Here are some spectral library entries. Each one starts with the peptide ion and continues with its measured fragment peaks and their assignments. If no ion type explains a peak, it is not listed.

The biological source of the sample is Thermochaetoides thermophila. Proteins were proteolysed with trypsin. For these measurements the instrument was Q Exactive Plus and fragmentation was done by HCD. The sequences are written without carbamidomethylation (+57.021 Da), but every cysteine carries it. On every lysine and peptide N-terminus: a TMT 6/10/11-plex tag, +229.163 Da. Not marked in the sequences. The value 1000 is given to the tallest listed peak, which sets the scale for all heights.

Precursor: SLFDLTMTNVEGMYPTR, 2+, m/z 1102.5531
120.080/98 (imm(F))
175.118/236 (y1)
230.169/679 (intact tag)
289.207/130 (a1)
317.201/378 (b1)
356.191/220 (y3-NH3)
373.218/155 (y3)
402.291/174 (a2)
430.285/383 (b2)
577.353/223 (b3)
692.380/1000 (b4)
724.342/452 (y6)
805.466/218 (b5)
853.385/107 (y7)
906.512/329 (b6)
952.448/90 (y8)
1037.555/125 (b7)
1066.499/145 (y9)
1093.536/232 (p-H2O²⁺)
1094.040/450 (p-NH3²⁺)
1167.543/190 (y10)
1252.641/130 (b9)
1298.587/237 (y11)
1399.631/305 (y12)
1480.749/86 (b11)
1512.715/461 (y13)
1627.738/122 (y14)
1628.731/145 (y14+i)
1774.806/140 (y15)
Chance of being right: 99%

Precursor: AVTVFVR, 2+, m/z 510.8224
120.081/410 (imm(F))
158.092/128 (y1-NH3)
175.119/834 (y1)
230.170/388 (intact tag)
257.160/202 (y2-NH3)
273.212/103 (a1)
301.207/219 (b1)
400.275/174 (b2)
404.228/130 (y3-NH3)
483.312/73 (b3-H2O)
501.323/420 (b3)
501.818/77 (p-H2O²⁺)
520.324/62 (y4)
572.396/104 (a4)
582.380/112 (b4-H2O)
600.391/994 (b4)
621.371/169 (y5)
719.465/87 (a5)
720.438/243 (y6)
747.460/1000 (b5)
846.532/216 (b6)
Chance of being right: 99%

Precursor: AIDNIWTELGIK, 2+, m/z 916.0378
230.170/1000 (intact tag)
273.212/153 (a1)
301.206/488 (b1)
376.275/718 (y1)
386.295/175 (a2)
414.291/528 (b2)
489.358/169 (y2)
529.317/981 (b3)
546.380/607 (y3)
643.360/719 (b4)
659.465/414 (y4)
728.450/341 (a5)
756.444/647 (b5)
788.507/250 (y5)
889.554/484 (y6)
907.036/247 (p-H2O²⁺)
907.530/444 (p-NH3²⁺)
942.524/307 (b6)
1043.570/172 (b7)
1075.633/675 (y7)
1172.615/365 (b8)
1188.716/102 (y8)
1285.705/189 (b9)
1302.761/355 (y9)
1342.720/233 (b10)
1455.804/122 (b11)
Chance of being right: 99%